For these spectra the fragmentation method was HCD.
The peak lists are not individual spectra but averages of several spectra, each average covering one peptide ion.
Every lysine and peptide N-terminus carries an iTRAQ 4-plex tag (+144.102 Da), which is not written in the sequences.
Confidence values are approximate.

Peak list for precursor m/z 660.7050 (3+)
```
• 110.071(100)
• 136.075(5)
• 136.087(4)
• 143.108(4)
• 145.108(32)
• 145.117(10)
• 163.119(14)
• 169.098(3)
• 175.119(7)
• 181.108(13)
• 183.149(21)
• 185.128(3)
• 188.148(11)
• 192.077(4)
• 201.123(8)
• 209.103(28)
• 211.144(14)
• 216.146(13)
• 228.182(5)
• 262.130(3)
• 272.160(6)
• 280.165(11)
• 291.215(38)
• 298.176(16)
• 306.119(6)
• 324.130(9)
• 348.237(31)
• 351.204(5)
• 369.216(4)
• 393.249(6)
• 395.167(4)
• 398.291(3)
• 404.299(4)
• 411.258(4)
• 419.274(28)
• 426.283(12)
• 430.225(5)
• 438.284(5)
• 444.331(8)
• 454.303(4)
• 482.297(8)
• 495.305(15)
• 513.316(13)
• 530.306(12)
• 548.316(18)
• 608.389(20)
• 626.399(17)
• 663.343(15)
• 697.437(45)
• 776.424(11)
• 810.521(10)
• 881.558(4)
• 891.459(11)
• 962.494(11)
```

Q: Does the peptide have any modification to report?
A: None to report.

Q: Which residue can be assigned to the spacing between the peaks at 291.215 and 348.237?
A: The two peaks differ by 57.022; this matches glycine (G), residue mass 57.021.

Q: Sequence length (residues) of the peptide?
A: 17 residues.

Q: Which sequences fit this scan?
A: APLSLALAHADIDEAGK
Confidence in the match: high, 99%
Alternative assignments: none close

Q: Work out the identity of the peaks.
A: H immonium at 110.071, tag ion at 145.108, internal AH-CO at 181.108, internal PL-CO at 183.149, internal LA at 185.128, internal LS at 201.123, internal AH at 209.103, internal PL at 211.144, b1 at 216.146, internal SLA at 272.160, internal PLS-H2O at 280.165, y1 at 291.215, internal PLS at 298.176, internal HAD at 324.130, y2 at 348.237, internal AHAD at 395.167, a3 at 398.291, internal PLSL at 411.258, y3 at 419.274, b3 at 426.283, internal PLSLA at 482.297, b4-H2O at 495.305, b4 at 513.316, y4-H2O at 530.306, y4 at 548.316, b5-H2O at 608.389, b5 at 626.399, y5 at 663.343, b6 at 697.437, y6 at 776.424, b7 at 810.521, b8 at 881.558, y7 at 891.459, y8 at 962.494